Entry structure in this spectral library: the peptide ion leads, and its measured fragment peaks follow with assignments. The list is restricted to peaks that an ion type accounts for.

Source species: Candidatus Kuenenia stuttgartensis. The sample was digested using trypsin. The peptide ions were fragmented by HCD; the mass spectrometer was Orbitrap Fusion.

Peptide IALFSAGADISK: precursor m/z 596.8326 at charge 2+
-----
(120.082 19) = immonium F
(129.103 7) = y1-H2O
(147.114 5) = y1
(157.134 36) = a2
(185.130 82) = b2
(233.166 23) = internal LF-CO
(234.146 13) = y2
(261.161 10) = internal LF
(298.214 27) = b3
(332.199 5) = internal ALF
(347.231 11) = y3
(462.258 9) = y4
(533.296 5) = y5
(585.339 16) = b6-H2O
(590.318 32) = y6
(661.355 34) = y7
(730.377 5) = y8-H2O
(748.388 100) = y8
(877.447 7) = y9-H2O
(895.457 85) = y9
(1008.541 44) = y10
(1079.578 25) = y11
-----
P(correct): 0.99

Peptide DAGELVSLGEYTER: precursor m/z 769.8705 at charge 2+
-----
(159.077 5) = a2
(175.120 7) = y1
(185.166 2) = internal LV-CO
(187.072 21) = b2
(213.161 2) = internal LV
(243.135 3) = internal EL
(244.094 11) = b3
(258.110 5) = internal AGE
(300.157 14) = internal GEL
(304.163 2) = y2
(345.142 5) = a4
(355.127 4) = b4-H2O
(371.195 4) = internal AGEL
(373.137 24) = b4
(405.211 3) = y3
(458.227 4) = a5
(468.211 4) = b5-H2O
(486.222 15) = b5
(557.296 2) = a6
(567.280 2) = b6-H2O
(568.276 10) = y4
(585.291 3) = b6
(654.312 1) = b7-H2O
(697.319 5) = y5
(754.341 48) = y6
(867.425 20) = y7
(936.446 2) = y8-H2O
(954.458 100) = y8
(1035.516 2) = y9-H2O
(1053.526 53) = y9
(1166.611 27) = y10
(1352.675 3) = y12
-----
P(correct): 0.99

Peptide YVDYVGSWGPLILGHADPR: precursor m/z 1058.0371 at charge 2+
-----
(136.076 5) = immonium Y
(235.145 6) = a2
(263.140 7) = b2
(272.173 100) = y2
(378.168 25) = b3
(513.237 8) = a4
(541.232 7) = b4
(652.320 7) = y6
(765.404 9) = y7
(1088.626 10) = y10
(1145.649 21) = y11
(1475.781 14) = y14
-----
P(correct): 0.99

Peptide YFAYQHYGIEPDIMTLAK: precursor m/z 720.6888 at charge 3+
-----
(120.082 44) = immonium F
(129.103 6) = y1-H2O
(136.077 100) = immonium Y
(147.114 10) = y1
(207.114 6) = internal AY-CO
(213.088 9) = internal PD
(218.151 12) = y2
(235.109 6) = internal AY
(283.146 88) = a2
(301.131 6) = internal HY
(311.141 27) = b2
(326.173 6) = internal PDI
(331.236 6) = y3
(334.178 8) = internal YGI
(382.178 9) = b3
(429.190 10) = internal YQH
(432.284 13) = y4
(444.749 13) = y8++
(500.228 9) = internal AYQH
(563.325 13) = y5
(676.410 9) = y6
(744.386 13) = y13++
(791.437 11) = y7
(888.491 42) = y8
(889.948 8) = y15++
(925.467 15) = y16++
(925.968 18) = y16++ 13C
(990.479 9) = y17-NH3++
(998.999 7) = y17++
(1017.534 13) = y9
(1030.446 10) = b8
(1187.641 26) = y11
(1350.703 13) = y12
-----
P(correct): 0.99